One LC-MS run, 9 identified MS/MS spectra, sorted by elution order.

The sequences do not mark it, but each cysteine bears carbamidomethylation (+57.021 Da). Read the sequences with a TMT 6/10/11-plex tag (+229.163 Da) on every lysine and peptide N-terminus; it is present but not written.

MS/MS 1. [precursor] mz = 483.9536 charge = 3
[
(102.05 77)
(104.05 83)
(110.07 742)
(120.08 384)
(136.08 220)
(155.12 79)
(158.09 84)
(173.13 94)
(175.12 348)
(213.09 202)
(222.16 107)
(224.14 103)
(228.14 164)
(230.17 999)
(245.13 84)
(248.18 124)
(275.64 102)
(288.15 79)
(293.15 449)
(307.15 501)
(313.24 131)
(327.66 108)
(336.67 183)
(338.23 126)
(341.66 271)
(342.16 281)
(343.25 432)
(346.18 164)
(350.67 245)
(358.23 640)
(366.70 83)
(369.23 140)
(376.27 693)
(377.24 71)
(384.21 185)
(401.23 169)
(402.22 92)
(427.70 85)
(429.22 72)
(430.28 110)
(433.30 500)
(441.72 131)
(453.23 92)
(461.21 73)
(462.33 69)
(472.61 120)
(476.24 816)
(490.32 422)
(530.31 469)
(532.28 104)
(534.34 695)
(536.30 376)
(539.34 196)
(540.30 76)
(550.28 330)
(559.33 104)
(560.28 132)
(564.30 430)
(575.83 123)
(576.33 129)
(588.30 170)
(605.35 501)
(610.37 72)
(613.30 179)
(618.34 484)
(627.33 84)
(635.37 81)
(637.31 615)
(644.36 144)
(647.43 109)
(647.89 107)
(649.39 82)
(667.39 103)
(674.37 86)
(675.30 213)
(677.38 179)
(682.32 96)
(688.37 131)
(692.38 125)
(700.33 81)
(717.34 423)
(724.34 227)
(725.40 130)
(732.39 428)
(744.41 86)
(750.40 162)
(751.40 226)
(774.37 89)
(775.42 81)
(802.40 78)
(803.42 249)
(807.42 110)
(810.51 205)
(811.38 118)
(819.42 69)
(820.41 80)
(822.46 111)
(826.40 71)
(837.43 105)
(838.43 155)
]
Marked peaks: [(230.17, "cleaved tag"), (534.34, "y3"), (376.27, "y1"), (358.23, "b2"), (433.30, "y2"), (618.34, "b4"), (732.39, "b5"), (803.42, "b6"), (136.08, "immonium Y"), (647.43, "y4"), (775.42, "a6")]
Possible peptides:
1. GAPYNALTGK (prob. 0.99)
Taxon: Felis catus
Likely also present: MDHSISPFMR, 3+, precursor 483.91. Ions: y1 175.12, y3 453.23, b2 476.24, y4 550.28, b3 613.30, y5 637.31, b4 700.33, y6 750.40, y7 837.43

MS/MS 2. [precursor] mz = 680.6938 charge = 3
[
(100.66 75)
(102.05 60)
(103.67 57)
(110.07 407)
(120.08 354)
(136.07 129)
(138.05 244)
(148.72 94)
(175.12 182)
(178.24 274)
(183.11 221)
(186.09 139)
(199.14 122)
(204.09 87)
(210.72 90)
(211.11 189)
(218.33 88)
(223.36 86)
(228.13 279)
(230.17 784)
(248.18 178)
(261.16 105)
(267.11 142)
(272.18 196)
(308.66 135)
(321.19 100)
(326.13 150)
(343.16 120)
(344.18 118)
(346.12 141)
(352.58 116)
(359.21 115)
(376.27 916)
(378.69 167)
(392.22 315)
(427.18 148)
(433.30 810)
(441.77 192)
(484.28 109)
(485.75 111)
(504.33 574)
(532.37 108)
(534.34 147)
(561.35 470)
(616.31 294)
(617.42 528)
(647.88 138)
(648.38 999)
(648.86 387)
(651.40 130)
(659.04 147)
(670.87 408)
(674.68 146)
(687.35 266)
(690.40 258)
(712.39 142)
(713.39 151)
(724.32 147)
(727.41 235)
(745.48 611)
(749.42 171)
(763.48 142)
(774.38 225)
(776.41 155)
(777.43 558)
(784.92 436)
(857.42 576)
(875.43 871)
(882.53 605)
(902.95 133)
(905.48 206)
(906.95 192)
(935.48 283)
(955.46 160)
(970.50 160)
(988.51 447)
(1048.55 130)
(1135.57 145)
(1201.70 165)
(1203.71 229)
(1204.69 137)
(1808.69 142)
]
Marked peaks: [(376.27, "y1"), (875.43, "b6"), (433.30, "y2"), (230.17, "cleaved tag"), (857.42, "b6-H2O"), (777.43, "y5"), (561.35, "y3"), (988.51, "b7"), (120.08, "immonium F"), (616.31, "b3"), (687.35, "b4"), (690.40, "y4"), (774.38, "b5"), (905.48, "y6"), (970.50, "b7-H2O"), (674.68, "p-H2O 3+"), (1135.57, "b8"), (359.21, "b1"), (102.05, "immonium E")]
Possible peptides:
1. EEQASTIFQSEQGK (prob. 0.99)
Taxon: Felis catus

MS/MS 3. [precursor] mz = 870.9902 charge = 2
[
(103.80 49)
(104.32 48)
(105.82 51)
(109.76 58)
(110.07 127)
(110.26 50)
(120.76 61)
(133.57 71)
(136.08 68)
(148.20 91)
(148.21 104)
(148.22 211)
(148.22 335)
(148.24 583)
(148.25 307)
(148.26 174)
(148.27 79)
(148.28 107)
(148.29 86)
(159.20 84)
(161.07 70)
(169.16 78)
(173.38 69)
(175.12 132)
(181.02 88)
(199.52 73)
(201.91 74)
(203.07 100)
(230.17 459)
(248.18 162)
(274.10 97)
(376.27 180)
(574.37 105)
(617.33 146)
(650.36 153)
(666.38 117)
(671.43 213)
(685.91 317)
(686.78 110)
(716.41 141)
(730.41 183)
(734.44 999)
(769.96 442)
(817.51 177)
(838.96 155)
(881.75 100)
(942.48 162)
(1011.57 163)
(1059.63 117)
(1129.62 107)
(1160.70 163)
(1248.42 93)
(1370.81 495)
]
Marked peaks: [(230.17, "cleaved tag"), (671.43, "y4"), (730.41, "b4"), (376.27, "y1"), (1011.57, "y7"), (942.48, "b6"), (617.33, "b3"), (574.37, "y3")]
Possible peptides:
1. INCIPDQPPTK (prob. 0.90)
Taxon: Felis catus

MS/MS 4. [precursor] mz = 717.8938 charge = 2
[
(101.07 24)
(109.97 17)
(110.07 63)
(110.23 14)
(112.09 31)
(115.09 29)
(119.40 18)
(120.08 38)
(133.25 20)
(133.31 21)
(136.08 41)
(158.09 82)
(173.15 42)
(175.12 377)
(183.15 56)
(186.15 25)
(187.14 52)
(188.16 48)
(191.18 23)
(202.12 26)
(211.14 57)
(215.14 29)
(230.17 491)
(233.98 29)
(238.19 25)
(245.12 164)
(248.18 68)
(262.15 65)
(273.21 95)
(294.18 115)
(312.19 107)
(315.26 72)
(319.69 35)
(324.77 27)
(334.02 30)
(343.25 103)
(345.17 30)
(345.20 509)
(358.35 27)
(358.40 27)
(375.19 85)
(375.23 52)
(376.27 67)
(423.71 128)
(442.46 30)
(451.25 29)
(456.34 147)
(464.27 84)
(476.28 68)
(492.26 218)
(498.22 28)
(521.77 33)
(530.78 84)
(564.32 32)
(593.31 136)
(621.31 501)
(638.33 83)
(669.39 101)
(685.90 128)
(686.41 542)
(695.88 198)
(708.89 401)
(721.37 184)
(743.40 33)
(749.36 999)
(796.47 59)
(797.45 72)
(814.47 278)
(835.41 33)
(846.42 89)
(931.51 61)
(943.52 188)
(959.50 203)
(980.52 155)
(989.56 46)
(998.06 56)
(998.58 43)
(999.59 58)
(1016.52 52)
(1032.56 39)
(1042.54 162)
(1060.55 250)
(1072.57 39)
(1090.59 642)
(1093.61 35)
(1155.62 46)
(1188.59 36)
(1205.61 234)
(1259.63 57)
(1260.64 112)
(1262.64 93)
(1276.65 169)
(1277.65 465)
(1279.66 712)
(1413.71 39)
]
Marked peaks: [(749.36, "b4"), (1090.59, "y9"), (686.41, "y6"), (345.20, "b1"), (621.31, "b3"), (230.17, "cleaved tag"), (708.89, "p-H2O 2+"), (175.12, "y1"), (814.47, "y7"), (1060.55, "b7"), (492.26, "b2"), (959.50, "b6"), (943.52, "y8"), (721.37, "a4"), (245.12, "y2-NH3"), (1042.54, "b7-H2O"), (593.31, "a3"), (294.18, "internal PLT-H2O"), (312.19, "internal PLT"), (669.39, "y6-NH3"), (846.42, "b5"), (464.27, "a2"), (158.09, "y1-NH3"), (797.45, "y7-NH3"), (476.28, "y4"), (262.15, "y2"), (931.51, "a6"), (796.47, "y7-H2O"), (211.14, "internal PL"), (183.15, "internal PL-CO"), (187.14, "internal LT-CO"), (375.23, "y3"), (1155.62, "b8-H2O"), (1072.57, "y9-H2O"), (1032.56, "a7"), (120.08, "immonium F"), (112.09, "immonium R-NH3"), (215.14, "internal LT"), (101.07, "immonium Q")]
Possible peptides:
1. DFEQPLTISR (prob. 0.99)
Taxon: Felis catus

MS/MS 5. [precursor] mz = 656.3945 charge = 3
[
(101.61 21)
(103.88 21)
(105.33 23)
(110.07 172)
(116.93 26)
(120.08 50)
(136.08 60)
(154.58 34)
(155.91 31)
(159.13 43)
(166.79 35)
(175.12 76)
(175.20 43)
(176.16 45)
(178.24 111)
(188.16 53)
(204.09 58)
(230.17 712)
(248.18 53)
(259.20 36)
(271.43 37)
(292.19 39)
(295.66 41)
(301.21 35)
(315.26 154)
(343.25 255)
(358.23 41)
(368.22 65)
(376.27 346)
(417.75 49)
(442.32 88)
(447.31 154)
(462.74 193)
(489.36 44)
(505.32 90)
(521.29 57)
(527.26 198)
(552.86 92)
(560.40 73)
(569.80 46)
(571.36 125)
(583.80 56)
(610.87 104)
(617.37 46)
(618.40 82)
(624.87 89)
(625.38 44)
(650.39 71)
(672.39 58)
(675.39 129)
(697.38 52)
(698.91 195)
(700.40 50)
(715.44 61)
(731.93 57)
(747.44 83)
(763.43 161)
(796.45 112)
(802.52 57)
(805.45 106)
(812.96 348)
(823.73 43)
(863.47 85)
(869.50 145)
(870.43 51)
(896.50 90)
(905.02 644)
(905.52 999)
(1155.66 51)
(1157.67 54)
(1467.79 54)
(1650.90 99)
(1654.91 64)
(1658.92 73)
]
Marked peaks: [(230.17, "cleaved tag"), (812.96, "y9 2+"), (376.27, "y1"), (343.25, "b1"), (698.91, "y7 2+"), (763.43, "y8 2+"), (315.26, "a1"), (675.39, "b7 2+"), (571.36, "b3"), (796.45, "b9 2+"), (610.87, "b6 2+"), (552.86, "y5 2+"), (505.32, "y2"), (442.32, "b2"), (863.47, "b5"), (747.44, "y4"), (618.40, "y3"), (650.39, "p-H2O 3+"), (136.08, "immonium Y"), (731.93, "b8 2+"), (617.37, "y6 2+")]
Possible peptides:
1. IVEYEKELEK (prob. 0.99)
Taxon: Felis catus

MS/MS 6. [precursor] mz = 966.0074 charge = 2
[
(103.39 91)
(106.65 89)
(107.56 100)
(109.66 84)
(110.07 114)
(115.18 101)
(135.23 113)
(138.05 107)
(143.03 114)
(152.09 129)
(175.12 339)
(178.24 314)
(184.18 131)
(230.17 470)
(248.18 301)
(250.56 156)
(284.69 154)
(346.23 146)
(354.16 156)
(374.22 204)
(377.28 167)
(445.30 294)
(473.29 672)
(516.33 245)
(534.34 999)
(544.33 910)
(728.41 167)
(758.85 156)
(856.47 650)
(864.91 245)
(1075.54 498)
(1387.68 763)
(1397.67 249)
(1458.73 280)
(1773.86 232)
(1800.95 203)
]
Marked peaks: [(534.34, "y4"), (544.33, "b4"), (1387.68, "y12"), (473.29, "b3"), (856.47, "b7"), (1075.54, "y9"), (230.17, "cleaved tag"), (175.12, "y1"), (445.30, "a3"), (1458.73, "y13"), (1397.67, "b12"), (516.33, "a4"), (374.22, "b2"), (728.41, "b6"), (346.23, "a2")]
Possible peptides:
1. GSVAPSQPEEADVFLR (prob. 0.90)
Taxon: Felis catus

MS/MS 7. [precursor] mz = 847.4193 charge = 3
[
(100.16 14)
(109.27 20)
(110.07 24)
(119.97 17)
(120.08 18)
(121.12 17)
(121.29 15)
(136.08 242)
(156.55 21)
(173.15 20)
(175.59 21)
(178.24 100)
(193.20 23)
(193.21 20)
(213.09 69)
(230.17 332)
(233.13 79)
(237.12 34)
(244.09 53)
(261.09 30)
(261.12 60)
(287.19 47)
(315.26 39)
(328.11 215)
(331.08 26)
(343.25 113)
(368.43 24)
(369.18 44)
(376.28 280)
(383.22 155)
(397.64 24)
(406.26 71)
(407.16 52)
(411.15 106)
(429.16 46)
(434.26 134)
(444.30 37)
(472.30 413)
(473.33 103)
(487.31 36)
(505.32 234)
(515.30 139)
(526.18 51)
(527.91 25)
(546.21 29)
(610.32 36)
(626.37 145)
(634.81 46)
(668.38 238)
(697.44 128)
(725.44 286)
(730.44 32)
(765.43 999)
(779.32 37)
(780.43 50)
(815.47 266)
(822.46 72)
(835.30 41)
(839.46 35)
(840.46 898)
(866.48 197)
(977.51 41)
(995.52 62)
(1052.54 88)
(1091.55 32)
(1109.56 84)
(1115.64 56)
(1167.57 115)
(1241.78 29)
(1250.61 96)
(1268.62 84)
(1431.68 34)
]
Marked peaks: [(765.43, "y4"), (840.46, "b6"), (472.30, "b2"), (230.17, "cleaved tag"), (725.44, "b5"), (376.28, "y1"), (136.08, "immonium Y"), (668.38, "y3"), (505.32, "y2"), (328.11, "internal DPD"), (866.48, "y5"), (383.22, "y4 2+"), (626.37, "b4"), (697.44, "a5"), (1167.57, "b9"), (343.25, "b1"), (1250.61, "b10-H2O"), (1052.54, "b8"), (1109.56, "y7"), (1268.62, "b10"), (233.13, "internal PY-CO"), (822.46, "b6-H2O"), (213.09, "internal DP"), (995.52, "y6"), (261.12, "internal PY"), (244.09, "internal NE"), (407.16, "internal YNE"), (429.16, "internal PDDT"), (369.18, "internal PGVD"), (977.51, "y6-H2O"), (315.26, "a1"), (444.30, "a2"), (487.31, "y2-H2O"), (1431.68, "b11"), (1091.55, "y7-H2O")]
Possible peptides:
1. IEPGVDPDDTYNETPYEK (prob. 0.99)
Taxon: Felis catus

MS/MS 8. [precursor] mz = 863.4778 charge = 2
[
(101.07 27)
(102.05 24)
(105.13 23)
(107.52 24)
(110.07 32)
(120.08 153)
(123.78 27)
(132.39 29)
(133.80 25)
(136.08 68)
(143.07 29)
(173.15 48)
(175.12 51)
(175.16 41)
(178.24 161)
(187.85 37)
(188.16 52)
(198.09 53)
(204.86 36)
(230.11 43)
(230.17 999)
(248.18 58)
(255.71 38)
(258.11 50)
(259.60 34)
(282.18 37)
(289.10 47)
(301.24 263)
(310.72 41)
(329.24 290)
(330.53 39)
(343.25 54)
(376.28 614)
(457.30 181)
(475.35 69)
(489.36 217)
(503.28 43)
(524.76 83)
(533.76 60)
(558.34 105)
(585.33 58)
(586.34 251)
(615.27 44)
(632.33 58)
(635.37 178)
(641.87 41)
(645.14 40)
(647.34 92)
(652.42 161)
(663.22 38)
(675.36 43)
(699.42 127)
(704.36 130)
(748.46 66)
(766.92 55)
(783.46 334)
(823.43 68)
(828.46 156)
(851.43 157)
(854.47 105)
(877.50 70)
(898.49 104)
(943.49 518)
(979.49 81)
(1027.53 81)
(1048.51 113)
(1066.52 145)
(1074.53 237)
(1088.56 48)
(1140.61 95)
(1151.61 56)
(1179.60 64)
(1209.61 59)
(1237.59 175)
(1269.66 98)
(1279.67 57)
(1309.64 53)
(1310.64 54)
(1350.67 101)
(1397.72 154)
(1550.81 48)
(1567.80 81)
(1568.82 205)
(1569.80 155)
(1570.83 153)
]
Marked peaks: [(230.17, "cleaved tag"), (376.28, "y1"), (943.49, "b6"), (783.46, "y4"), (329.24, "b1"), (301.24, "a1"), (586.34, "b3"), (1074.53, "b7"), (489.36, "y2"), (457.30, "b2"), (1237.59, "b8"), (652.42, "y3"), (828.46, "b5"), (1397.72, "y9"), (699.42, "b4"), (854.47, "p-H2O 2+"), (558.34, "a3"), (898.49, "y5"), (1350.67, "b9"), (1269.66, "y8"), (1140.61, "y7"), (1027.53, "y6"), (136.08, "immonium Y"), (1209.61, "a8"), (258.11, "internal QE"), (230.11, "internal QE-CO"), (101.07, "immonium Q"), (102.05, "immonium E")]
Possible peptides:
1. VQELEDMYLK (prob. 0.99)
Taxon: Felis catus
Likely also present: LCGSGFQSIVSGCQEICVK, 3+, precursor 863.11. Ions: y2 475.35, b2 503.28, y3 635.37, b4 647.34, b5 704.36, y4 748.46, b6 851.43, y5 877.50, b7 979.49, b8 1066.52, b9 1179.60, y9 1309.64

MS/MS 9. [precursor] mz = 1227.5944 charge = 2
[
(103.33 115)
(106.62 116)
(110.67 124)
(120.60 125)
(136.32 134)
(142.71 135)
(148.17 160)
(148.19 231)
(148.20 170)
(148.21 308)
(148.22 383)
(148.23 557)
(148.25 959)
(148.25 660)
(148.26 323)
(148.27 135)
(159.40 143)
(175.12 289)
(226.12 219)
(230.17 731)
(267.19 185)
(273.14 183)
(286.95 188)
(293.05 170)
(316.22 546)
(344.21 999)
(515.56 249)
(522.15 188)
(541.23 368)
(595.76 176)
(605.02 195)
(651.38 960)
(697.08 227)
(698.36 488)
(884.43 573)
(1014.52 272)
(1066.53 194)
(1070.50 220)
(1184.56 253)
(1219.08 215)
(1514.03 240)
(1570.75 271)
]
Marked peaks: [(344.21, "b1"), (651.38, "y5"), (230.17, "cleaved tag"), (884.43, "b6"), (316.22, "a1"), (698.36, "b4"), (541.23, "internal PQEAD"), (175.12, "y1"), (1014.52, "y8"), (1570.75, "y12"), (1184.56, "b8"), (1070.50, "b7"), (1219.08, "p-NH3 2+")]
Possible peptides:
1. NPQEADWNQQTFDYLLSR (prob. 0.90)
Taxon: Felis catus

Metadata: The sample originates from Felis catus. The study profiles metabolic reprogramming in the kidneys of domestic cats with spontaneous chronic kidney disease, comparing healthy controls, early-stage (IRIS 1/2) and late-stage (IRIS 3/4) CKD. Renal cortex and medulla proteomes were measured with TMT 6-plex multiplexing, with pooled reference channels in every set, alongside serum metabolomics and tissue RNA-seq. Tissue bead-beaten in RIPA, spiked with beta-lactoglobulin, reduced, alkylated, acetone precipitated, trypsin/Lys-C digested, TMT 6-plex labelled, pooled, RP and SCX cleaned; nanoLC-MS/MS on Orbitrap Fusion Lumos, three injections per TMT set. Digestion: trypsin. The instrument used was Orbitrap Fusion Lumos.